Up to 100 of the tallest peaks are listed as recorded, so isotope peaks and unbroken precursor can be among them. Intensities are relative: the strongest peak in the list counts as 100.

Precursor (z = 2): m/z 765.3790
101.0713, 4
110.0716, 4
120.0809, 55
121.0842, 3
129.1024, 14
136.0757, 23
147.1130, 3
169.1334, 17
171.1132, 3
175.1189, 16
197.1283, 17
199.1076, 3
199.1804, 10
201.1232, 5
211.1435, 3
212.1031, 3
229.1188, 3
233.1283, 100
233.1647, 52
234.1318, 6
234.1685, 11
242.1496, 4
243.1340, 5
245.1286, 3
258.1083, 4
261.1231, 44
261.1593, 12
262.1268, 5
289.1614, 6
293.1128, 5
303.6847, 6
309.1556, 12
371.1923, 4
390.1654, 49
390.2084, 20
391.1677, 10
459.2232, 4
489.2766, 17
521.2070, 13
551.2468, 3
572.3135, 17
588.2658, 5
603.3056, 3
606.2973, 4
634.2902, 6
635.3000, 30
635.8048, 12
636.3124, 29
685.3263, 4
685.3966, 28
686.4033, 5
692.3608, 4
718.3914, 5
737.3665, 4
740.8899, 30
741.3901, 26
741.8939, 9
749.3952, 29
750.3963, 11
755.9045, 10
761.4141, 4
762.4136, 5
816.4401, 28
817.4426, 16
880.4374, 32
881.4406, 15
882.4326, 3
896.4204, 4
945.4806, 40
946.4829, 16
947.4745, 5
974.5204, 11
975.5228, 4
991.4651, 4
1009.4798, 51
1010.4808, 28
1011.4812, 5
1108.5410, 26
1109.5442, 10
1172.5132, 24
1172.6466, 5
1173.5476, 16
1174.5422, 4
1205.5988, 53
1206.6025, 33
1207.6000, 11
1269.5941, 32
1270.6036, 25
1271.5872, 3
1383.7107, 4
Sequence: IFPYEMLM[Oxidation]VTNR
Est. probability: 0.99
Formula: C69H108N16O19S2
Calculated mass: 1528.7418 Da
Precursor error: +1.1 ppm
Backbone bonds with an ion: 9 of 11
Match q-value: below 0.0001
Protein's organism: Homo sapiens
Precursor neutral mass: 1528.743 Da
Residues the ladder does not order: I1-F2, P3-Y4
Identified fragments: 175.1189 y1 +R, 289.1614 y2 +N, 390.2084 y3 +T, 489.2766 y4 +V, 636.3124 y5 +M[Oxidation], 749.3952 y6 +L, 880.4374 y7 +M, 1009.4798 y8 +E, 1269.5941 y10 +PY, 635.3000 y10++, 261.1593 b2 +IF, 572.3135 y5-CH4SO, 685.3966 y6-CH4SO, 816.4401 y7-CH4SO, 945.4806 y8-CH4SO, 991.4651 y8-H2O, 1108.5410 y9-CH4SO, 1205.5988 y10-CH4SO, 603.3056 y10-CH4SO++, 233.1647 a2, 390.1654 internal PYE, 521.2070 internal PYEM, 634.2902 internal PYEML, 120.0809 immonium F, 136.0757 immonium Y, 121.0842 immonium F iso1, 234.1685 a2 iso1, 391.1677 internal PYE iso1, 635.8048 y10++ iso1, 686.4033 y6-CH4SO iso1, 750.3963 y6 iso1, 817.4426 y7-CH4SO iso1, 881.4406 y7 iso1, 946.4829 y8-CH4SO iso1, 1010.4808 y8 iso1, 1011.4812 y8 iso2, 1109.5442 y9-CH4SO iso1, 1206.6025 y10-CH4SO iso1, 1207.6000 y10-CH4SO iso2, 1270.6036 y10 iso1

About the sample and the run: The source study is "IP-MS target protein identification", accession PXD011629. The sample: material: SDS-PAGE gel band of immunoprecipitate; treatment: immunoprecipitation with monoclonal antibody; extract: antibody pull-down, in-gel digest. The peptides result from digestion with trypsin. Fragmentation mode: HCD.